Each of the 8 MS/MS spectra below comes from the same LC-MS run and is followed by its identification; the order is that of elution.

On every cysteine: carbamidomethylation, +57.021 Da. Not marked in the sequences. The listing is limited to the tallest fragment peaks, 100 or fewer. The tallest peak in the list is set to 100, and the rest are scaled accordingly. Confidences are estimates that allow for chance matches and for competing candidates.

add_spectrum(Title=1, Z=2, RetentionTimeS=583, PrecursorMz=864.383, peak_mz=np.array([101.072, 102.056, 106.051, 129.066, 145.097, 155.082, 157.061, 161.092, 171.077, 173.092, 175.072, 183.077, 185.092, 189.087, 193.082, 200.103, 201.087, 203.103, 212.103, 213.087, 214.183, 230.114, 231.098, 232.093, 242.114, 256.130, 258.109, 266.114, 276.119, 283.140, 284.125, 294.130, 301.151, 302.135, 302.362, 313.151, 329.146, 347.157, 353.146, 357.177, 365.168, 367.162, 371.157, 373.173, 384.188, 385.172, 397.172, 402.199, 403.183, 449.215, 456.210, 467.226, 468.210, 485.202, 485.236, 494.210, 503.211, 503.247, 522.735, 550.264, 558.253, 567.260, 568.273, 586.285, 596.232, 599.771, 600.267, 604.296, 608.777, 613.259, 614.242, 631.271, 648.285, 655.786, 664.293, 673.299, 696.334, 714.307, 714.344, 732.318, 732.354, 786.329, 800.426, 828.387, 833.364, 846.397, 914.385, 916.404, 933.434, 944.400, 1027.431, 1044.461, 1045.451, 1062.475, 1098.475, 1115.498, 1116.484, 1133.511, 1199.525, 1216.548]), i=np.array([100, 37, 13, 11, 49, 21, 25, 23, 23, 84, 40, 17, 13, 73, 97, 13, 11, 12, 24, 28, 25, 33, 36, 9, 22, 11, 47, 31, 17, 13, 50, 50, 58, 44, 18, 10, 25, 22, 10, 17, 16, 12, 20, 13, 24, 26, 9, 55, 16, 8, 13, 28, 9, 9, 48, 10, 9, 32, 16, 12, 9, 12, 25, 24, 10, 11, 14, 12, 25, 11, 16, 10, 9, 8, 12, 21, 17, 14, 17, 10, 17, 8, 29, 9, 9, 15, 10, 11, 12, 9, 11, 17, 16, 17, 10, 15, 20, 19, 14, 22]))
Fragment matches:
m/z 106.051: y1 +S
m/z 193.082: y2 +S
m/z 294.130: y3 +T
m/z 365.168: y4 +A
m/z 494.210: y5 +E
m/z 173.092: b2 +TA
m/z 301.151: b3 +Q
m/z 402.199: b4 +T
m/z 503.247: b5 +T
m/z 604.296: b6 +T
m/z 732.354: b7 +Q
m/z 846.397: b8 +N
m/z 933.434: b9 +S
m/z 1062.475: b10 +E
m/z 1133.511: b11 +A
m/z 175.072: y2-H2O
m/z 276.119: y3-H2O
m/z 347.157: y4-H2O
m/z 648.285: y7-H2O
m/z 155.082: b2-H2O
m/z 283.140: b3-H2O
m/z 284.125: b3-NH3
m/z 384.188: b4-H2O
m/z 385.172: b4-NH3
m/z 485.236: b5-H2O
m/z 586.285: b6-H2O
m/z 714.344: b7-H2O
m/z 828.387: b8-H2O
m/z 916.404: b9-NH3
m/z 1044.461: b10-H2O
m/z 1045.451: b10-NH3
m/z 1115.498: b11-H2O
m/z 1116.484: b11-NH3
m/z 1216.548: b12-H2O
m/z 145.097: a2
m/z 161.092: int. TS-CO
m/z 171.077: int. TS-H2O
m/z 183.077: int. EA-H2O
m/z 185.092: int. TT-H2O
m/z 189.087: int. TS
m/z 200.103: int. AQ
m/z 201.087: int. EA
m/z 203.103: int. TT
m/z 212.103: int. QT-H2O
m/z 213.087: int. TE-H2O
m/z 230.114: int. QT
m/z 231.098: int. TE
m/z 302.135: int. EAT
m/z 373.173: int. ATEA
m/z 403.183: int. TEAT
m/z 101.072: imm Q
m/z 102.056: imm E
Candidate peptides:
* TAQTTTQNSEATEATSS, 99%
Calculated mass: 1726.7493 Da; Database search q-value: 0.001

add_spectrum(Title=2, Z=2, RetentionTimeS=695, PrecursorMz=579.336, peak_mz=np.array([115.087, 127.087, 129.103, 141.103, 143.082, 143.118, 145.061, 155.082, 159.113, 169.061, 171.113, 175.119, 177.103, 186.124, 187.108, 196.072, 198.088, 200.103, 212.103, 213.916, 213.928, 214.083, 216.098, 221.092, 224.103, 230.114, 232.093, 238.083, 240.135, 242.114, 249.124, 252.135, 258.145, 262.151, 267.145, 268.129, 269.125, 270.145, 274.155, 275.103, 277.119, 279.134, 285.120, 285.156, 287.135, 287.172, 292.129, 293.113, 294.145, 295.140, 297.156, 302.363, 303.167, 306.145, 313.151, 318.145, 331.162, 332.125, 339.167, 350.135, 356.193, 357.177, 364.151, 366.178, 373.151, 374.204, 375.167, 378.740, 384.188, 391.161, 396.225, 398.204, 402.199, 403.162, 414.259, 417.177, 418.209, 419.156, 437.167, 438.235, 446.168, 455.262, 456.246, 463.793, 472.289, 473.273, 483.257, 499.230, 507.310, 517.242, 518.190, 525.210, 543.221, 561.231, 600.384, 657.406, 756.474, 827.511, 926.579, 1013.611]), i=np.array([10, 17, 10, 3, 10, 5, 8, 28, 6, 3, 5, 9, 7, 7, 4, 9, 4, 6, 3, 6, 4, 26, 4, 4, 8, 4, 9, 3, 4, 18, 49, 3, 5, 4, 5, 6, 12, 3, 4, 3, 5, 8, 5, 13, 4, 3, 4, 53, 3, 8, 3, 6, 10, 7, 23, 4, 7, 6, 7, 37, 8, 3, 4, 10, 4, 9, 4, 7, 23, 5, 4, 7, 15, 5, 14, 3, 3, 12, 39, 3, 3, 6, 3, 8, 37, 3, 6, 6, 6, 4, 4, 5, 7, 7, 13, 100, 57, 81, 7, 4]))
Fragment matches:
m/z 175.119: y1 +R
m/z 262.151: y2 +S
m/z 472.289: y4 +PI
m/z 600.384: y5 +K
m/z 657.406: y6 +G
m/z 756.474: y7 +V
m/z 378.740: y7++
m/z 827.511: y8 +A
m/z 414.259: y8++
m/z 926.579: y9 +V
m/z 463.793: y9++
m/z 1013.611: y10 +S
m/z 507.310: y10++
m/z 145.061: b2 +GS
m/z 232.093: b3 +S
m/z 331.162: b4 +V
m/z 402.199: b5 +A
m/z 455.262: y4-NH3
m/z 214.083: b3-H2O
m/z 313.151: b4-H2O
m/z 384.188: b5-H2O
m/z 483.257: b6-H2O
m/z 303.167: a4
m/z 374.204: a5
m/z 143.118: int. VA-CO
m/z 159.113: int. SV-CO
m/z 171.113: int. VA
m/z 186.124: int. GK
m/z 187.108: int. SV
m/z 240.135: int. SVA-H2O
m/z 258.145: int. SVA
Candidate peptides:
* GSSVAVGKPISR, 99%
Calculated mass: 1156.6564 Da; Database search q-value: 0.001

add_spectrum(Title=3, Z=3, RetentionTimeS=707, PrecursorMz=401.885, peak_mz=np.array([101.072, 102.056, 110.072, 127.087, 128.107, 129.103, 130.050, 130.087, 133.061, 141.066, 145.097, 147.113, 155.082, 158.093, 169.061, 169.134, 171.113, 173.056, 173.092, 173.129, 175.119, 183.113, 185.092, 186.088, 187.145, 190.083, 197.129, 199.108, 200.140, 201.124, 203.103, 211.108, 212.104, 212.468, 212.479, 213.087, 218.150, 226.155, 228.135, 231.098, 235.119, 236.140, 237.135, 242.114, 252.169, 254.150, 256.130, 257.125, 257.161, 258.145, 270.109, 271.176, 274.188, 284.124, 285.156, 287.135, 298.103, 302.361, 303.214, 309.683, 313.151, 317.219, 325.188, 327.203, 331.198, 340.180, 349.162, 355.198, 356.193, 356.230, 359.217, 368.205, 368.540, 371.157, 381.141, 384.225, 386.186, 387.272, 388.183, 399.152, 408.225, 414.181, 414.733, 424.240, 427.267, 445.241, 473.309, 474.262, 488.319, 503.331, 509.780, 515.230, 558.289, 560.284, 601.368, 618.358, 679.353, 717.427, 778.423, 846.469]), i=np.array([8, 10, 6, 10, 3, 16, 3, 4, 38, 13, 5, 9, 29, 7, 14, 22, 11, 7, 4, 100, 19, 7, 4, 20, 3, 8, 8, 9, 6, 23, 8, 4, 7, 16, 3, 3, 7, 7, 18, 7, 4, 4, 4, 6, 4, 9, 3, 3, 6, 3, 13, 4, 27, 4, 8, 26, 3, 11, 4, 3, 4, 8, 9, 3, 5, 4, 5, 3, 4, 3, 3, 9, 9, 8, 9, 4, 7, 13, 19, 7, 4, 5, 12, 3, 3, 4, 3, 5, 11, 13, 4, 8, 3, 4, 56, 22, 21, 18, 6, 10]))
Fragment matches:
m/z 175.119: y1 +R
m/z 303.214: y2 +K
m/z 503.331: y4 +SL
m/z 252.169: y4++
m/z 618.358: y5 +D
m/z 309.683: y5++
m/z 717.427: y6 +V
m/z 359.217: y6++
m/z 846.469: y7 +E
m/z 474.262: y8++ +T
m/z 509.780: y9++ +A
m/z 186.088: b2 +AN
m/z 257.125: b3 +A
m/z 200.140: y3-NH3++
m/z 414.733: y7-H2O++
m/z 558.289: y10-NH3++
m/z 169.061: b2-NH3
m/z 158.093: a2
m/z 102.056: imm E
Candidate peptides:
* ANATEVDSLKR, 99%
Calculated mass: 1202.6255 Da; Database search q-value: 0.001

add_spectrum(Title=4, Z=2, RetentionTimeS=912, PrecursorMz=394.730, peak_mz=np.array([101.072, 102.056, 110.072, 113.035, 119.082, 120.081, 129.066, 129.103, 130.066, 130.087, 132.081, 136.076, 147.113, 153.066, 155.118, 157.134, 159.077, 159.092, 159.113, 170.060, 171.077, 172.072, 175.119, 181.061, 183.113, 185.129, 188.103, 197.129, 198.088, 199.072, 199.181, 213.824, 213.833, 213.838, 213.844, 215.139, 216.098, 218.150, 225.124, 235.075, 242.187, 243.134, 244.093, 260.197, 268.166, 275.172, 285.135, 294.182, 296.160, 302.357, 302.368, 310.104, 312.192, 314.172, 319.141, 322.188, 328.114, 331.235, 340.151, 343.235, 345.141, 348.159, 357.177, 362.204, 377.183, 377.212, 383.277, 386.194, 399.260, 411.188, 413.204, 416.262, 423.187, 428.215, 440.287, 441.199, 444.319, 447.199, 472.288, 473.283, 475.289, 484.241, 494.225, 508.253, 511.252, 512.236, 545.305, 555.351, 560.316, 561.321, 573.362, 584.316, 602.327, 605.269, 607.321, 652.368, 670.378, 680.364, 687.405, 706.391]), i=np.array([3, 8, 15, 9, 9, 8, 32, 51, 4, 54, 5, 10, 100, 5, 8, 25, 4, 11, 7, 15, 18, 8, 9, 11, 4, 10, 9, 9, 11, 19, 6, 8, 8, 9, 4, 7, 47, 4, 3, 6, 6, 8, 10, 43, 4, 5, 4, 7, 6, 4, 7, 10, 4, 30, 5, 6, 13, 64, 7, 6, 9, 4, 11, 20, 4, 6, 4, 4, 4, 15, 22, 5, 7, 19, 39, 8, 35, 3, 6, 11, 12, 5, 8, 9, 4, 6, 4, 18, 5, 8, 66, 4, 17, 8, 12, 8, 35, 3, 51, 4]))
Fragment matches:
m/z 147.113: y1 +K
m/z 260.197: y2 +I
m/z 331.235: y3 +A
m/z 444.319: y4 +L
m/z 573.362: y5 +E
m/z 687.405: y6 +N
m/z 216.098: b2 +TN
m/z 345.141: b3 +E
m/z 129.103: y1-H2O
m/z 130.087: y1-NH3
m/z 242.187: y2-H2O
m/z 555.351: y5-H2O
m/z 670.378: y6-NH3
m/z 198.088: b2-H2O
m/z 199.072: b2-NH3
m/z 328.114: b3-NH3
m/z 441.199: b4-NH3
m/z 511.252: b5-H2O
m/z 512.236: b5-NH3
m/z 188.103: a2
m/z 157.134: int. LA-CO
m/z 185.129: int. LA
m/z 215.139: int. EL-CO
m/z 225.124: int. EL-H2O
m/z 243.134: int. EL
m/z 244.093: int. NE
m/z 296.160: int. ELA-H2O
m/z 314.172: int. ELA
m/z 357.177: int. NEL
m/z 428.215: int. NELA
m/z 102.056: imm E
Candidate peptides:
* TNELAIK, 99%
Calculated mass: 787.4440 Da; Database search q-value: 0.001

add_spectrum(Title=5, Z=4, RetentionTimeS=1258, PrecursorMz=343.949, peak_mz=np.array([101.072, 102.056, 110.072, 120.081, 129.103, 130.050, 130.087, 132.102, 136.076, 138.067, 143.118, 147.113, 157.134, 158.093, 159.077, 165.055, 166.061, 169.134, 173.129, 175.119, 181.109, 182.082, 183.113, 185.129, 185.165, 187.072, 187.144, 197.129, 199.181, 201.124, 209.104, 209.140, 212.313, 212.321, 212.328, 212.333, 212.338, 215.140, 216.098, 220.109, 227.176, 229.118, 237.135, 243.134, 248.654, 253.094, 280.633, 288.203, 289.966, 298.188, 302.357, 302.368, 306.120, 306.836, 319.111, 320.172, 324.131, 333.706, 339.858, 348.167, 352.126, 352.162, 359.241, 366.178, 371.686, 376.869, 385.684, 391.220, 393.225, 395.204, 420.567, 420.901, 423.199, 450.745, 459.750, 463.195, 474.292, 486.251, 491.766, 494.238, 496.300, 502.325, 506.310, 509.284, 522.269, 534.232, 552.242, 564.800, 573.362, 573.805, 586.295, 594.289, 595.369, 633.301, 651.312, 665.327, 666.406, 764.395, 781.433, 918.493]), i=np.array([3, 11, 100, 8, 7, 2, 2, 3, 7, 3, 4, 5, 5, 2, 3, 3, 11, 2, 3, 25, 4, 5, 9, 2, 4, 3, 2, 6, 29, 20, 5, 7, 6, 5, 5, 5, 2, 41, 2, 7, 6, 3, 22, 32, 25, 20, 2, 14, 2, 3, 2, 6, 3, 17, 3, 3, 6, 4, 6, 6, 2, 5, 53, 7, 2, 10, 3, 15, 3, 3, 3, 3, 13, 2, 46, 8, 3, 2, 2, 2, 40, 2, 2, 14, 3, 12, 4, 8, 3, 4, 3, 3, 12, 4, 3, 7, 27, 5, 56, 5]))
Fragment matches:
m/z 175.119: y1 +R
m/z 288.203: y2 +I
m/z 359.241: y3 +A
m/z 496.300: y4 +H
m/z 248.654: y4++
m/z 595.369: y5 +V
m/z 298.188: y5++
m/z 666.406: y6 +A
m/z 333.706: y6++
m/z 781.433: y7 +D
m/z 391.220: y7++
m/z 918.493: y8 +H
m/z 459.750: y8++
m/z 306.836: y8+++
m/z 509.284: y9++ +V
m/z 339.858: y9+++
m/z 573.805: y10++ +E
m/z 420.567: y11+++ +L
m/z 227.176: b2 +LL
m/z 158.093: y1-NH3
m/z 450.745: y8-H2O++
m/z 564.800: y10-H2O++
m/z 199.181: a2
m/z 157.134: int. AI-CO
m/z 159.077: int. DA-CO
m/z 181.109: int. HA-CO
m/z 185.129: int. AI
m/z 187.072: int. DA
m/z 201.124: int. EV-CO
m/z 209.104: int. HA
m/z 209.140: int. VH-CO
m/z 215.140: int. LE-CO
m/z 229.118: int. EV
m/z 237.135: int. VH
m/z 243.134: int. LE
m/z 253.094: int. HD
m/z 324.131: int. HDA
m/z 348.167: int. EVH-H2O
m/z 352.162: int. VHD
m/z 366.178: int. EVH
m/z 423.199: int. VHDA
m/z 102.056: imm E
m/z 110.072: imm H
m/z 420.901: y11+++ isotope
Candidate peptides:
* LLEVHDAVHAIR, 99%
Calculated mass: 1371.7623 Da; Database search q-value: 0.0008

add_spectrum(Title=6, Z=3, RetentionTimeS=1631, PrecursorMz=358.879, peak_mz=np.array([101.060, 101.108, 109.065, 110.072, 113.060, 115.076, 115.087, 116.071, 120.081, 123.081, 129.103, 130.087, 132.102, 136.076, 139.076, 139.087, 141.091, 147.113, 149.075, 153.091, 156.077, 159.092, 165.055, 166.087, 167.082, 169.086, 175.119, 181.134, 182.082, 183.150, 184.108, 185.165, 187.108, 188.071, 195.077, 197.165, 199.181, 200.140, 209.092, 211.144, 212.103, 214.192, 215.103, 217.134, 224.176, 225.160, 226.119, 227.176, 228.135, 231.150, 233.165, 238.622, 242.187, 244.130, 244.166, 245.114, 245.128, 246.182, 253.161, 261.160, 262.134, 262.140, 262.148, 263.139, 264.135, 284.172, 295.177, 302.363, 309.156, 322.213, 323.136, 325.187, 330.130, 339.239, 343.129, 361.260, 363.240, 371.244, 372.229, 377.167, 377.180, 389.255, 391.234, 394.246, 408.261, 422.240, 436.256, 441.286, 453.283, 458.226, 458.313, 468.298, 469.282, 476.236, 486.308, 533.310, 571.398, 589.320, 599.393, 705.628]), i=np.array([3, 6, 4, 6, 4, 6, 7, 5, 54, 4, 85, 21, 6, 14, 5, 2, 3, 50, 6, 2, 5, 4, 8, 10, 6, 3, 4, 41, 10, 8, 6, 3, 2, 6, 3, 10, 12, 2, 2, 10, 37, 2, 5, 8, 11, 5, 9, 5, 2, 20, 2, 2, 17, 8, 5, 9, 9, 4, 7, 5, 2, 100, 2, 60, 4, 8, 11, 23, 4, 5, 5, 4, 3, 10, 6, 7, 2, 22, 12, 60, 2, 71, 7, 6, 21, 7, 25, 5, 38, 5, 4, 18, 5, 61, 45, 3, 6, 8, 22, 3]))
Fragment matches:
m/z 147.113: y1 +K
m/z 262.140: y2 +D
m/z 377.167: y3 +D
m/z 476.236: y4 +V
m/z 238.622: y4++
m/z 589.320: y5 +L
m/z 242.187: b2 +KL
m/z 389.255: b3 +F
m/z 486.308: b4 +P
m/z 599.393: b5 +L
m/z 129.103: y1-H2O
m/z 130.087: y1-NH3
m/z 244.130: y2-H2O
m/z 245.114: y2-NH3
m/z 458.226: y4-H2O
m/z 224.176: b2-H2O
m/z 225.160: b2-NH3
m/z 371.244: b3-H2O
m/z 372.229: b3-NH3
m/z 468.298: b4-H2O
m/z 469.282: b4-NH3
m/z 101.108: a1
m/z 214.192: a2
m/z 361.260: a3
m/z 458.313: a4
m/z 571.398: a5
m/z 183.150: int. PL-CO
m/z 187.108: int. VD-CO
m/z 211.144: int. PL
m/z 215.103: int. VD
m/z 217.134: int. FP-CO
m/z 233.165: int. LF-CO
m/z 245.128: int. FP
m/z 261.160: int. LF
m/z 330.130: int. VDD
m/z 120.081: imm F
Candidate peptides:
* KLFPLVDDK, 99%
Calculated mass: 1073.6121 Da; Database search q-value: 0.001

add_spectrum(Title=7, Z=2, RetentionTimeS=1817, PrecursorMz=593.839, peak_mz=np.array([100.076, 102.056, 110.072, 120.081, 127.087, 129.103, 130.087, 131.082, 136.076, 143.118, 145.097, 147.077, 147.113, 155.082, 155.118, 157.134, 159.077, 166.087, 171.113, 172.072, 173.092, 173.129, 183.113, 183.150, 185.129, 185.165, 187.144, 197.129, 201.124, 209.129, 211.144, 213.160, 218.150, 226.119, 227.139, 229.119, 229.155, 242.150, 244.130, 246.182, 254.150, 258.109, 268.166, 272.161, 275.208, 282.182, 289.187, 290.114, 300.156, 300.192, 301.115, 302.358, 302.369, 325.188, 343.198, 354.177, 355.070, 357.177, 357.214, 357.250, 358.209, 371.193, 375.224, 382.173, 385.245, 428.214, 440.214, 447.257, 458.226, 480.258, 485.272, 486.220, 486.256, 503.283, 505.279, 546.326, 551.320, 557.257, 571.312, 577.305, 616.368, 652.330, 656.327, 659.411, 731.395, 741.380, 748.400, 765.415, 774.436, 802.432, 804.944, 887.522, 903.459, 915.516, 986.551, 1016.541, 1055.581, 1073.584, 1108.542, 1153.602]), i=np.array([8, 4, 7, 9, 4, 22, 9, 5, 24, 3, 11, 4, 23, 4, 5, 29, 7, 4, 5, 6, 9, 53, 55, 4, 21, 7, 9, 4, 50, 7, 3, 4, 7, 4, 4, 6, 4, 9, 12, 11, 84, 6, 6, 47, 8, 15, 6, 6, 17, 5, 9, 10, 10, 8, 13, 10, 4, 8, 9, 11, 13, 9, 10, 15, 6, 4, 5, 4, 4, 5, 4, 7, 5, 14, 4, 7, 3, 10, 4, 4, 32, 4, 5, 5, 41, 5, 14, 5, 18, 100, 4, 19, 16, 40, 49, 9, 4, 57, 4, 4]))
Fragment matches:
m/z 147.113: y1 +K
m/z 246.182: y2 +V
m/z 375.224: y3 +E
m/z 503.283: y4 +Q
m/z 616.368: y5 +L
m/z 731.395: y6 +D
m/z 802.432: y7 +A
m/z 915.516: y8 +L
m/z 986.551: y9 +A
m/z 1073.584: y10 +S
m/z 201.124: b2 +IS
m/z 272.161: b3 +A
m/z 385.245: b4 +L
m/z 571.312: b6 +AD
m/z 129.103: y1-H2O
m/z 130.087: y1-NH3
m/z 229.155: y2-NH3
m/z 357.214: y3-H2O
m/z 485.272: y4-H2O
m/z 486.256: y4-NH3
m/z 1055.581: y10-H2O
m/z 183.113: b2-H2O
m/z 254.150: b3-H2O
m/z 173.129: a2
m/z 357.250: a4
m/z 131.082: int. SA-CO
m/z 157.134: int. AL-CO
m/z 159.077: int. SA
m/z 185.129: int. AL
m/z 229.119: int. DL
m/z 242.150: int. LQ
m/z 258.109: int. QE
m/z 300.156: int. LAD
m/z 343.198: int. SALA
m/z 357.177: int. DLQ
m/z 371.193: int. LQE
m/z 428.214: int. ADLQ
m/z 486.220: int. DLQE
m/z 102.056: imm E
Candidate peptides:
* ISALADLQEVK, 99%
Calculated mass: 1185.6605 Da; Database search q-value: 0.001

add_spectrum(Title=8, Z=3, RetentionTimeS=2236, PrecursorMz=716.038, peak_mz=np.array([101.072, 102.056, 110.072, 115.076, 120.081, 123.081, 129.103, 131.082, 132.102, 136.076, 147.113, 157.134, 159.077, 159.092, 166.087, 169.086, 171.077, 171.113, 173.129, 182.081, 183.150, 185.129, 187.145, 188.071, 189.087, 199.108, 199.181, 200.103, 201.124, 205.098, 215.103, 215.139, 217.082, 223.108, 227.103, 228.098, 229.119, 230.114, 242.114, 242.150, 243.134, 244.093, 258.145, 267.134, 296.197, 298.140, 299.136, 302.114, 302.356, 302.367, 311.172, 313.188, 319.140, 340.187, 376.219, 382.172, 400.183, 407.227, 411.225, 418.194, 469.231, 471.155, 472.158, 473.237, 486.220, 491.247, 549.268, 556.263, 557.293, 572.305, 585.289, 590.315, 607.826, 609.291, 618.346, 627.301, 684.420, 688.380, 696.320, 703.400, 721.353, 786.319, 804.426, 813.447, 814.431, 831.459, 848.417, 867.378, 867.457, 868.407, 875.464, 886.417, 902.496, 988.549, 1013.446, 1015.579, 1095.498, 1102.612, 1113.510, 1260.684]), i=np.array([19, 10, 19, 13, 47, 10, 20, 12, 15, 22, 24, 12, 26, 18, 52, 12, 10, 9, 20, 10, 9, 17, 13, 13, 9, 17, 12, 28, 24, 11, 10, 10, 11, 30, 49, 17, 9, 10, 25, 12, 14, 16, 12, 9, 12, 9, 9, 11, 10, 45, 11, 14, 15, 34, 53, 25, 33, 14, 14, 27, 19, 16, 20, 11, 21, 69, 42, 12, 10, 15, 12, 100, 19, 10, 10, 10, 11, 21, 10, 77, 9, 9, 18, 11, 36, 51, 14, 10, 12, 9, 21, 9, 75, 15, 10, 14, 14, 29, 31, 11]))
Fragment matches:
m/z 147.113: y1 +K
m/z 376.219: y3 +TQ
m/z 491.247: y4 +D
m/z 590.315: y5 +V
m/z 703.400: y6 +I
m/z 831.459: y7 +Q
m/z 902.496: y8 +A
m/z 1015.579: y9 +L
m/z 1102.612: y10 +S
m/z 1260.684: y12 +SA
m/z 159.077: b2 +AS
m/z 418.194: b5 +TGT
m/z 886.417: b9
m/z 129.103: y1-H2O
m/z 258.145: y2-NH3
m/z 473.237: y4-H2O
m/z 572.305: y5-H2O
m/z 813.447: y7-H2O
m/z 814.431: y7-NH3
m/z 407.227: y7-H2O++
m/z 242.114: b3-H2O
m/z 299.136: b4-H2O
m/z 400.183: b5-H2O
m/z 868.407: b9-H2O
m/z 1113.510: b12-H2O
m/z 131.082: a2
m/z 313.188: int. LAQ
m/z 340.187: int. PEI
m/z 469.231: int. PEIE
m/z 556.263: int. PEIES
m/z 627.301: int. PEIESA
m/z 101.072: imm Q
m/z 102.056: imm E
Candidate peptides:
* ASTGTPEIESASLAQIVDTQK, 99%
Calculated mass: 2145.0801 Da; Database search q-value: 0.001

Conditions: Sample from Legionella pneumophila. Sucrose gradient membrane fractionation into 12 fractions, optional 8 M urea extraction, SDS-PAGE, in-gel trypsin/chymotrypsin digestion; Easy-nLC 1200 reversed phase 57 or 87 min gradient, Q Exactive HF data-dependent HCD. The digesting enzyme was trypsin. These are HCD spectra.